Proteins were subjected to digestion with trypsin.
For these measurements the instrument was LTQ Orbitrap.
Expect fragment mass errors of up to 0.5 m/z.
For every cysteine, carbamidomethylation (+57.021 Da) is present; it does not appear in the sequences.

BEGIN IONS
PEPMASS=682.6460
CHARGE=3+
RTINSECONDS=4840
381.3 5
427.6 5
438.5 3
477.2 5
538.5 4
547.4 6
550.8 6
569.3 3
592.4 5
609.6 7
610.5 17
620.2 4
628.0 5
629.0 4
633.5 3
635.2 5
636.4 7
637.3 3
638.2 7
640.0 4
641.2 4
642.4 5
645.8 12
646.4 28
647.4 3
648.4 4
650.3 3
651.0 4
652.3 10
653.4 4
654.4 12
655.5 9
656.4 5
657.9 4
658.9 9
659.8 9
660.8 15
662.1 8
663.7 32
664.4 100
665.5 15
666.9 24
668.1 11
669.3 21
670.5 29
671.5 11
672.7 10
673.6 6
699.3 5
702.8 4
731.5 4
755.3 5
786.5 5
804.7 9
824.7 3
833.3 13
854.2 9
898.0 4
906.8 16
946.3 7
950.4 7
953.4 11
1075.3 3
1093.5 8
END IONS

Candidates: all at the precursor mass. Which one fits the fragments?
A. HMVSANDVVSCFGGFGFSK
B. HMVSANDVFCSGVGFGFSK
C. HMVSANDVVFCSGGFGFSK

C, sequence HMVSANDVVFCSGGFGFSK. b and y ions matched in the spectrum: 19 for A, 15 for B and 22 for C.

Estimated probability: 0.99
Fragment ions: 477.2 -> b9^2+, 547.4 -> y10^2+, 550.8 -> b10^2+, 646.4 -> y12^2+, 699.3 -> y7, 702.8 -> b13^2+, 731.5 -> b14^2+, 755.3 -> b7, 804.7 -> b15^2+, 833.3 -> b16^2+, 854.2 -> b8, 906.8 -> b17^2+, 946.3 -> y9, 950.4 -> b18^2+, 953.4 -> b9, 1093.5 -> y10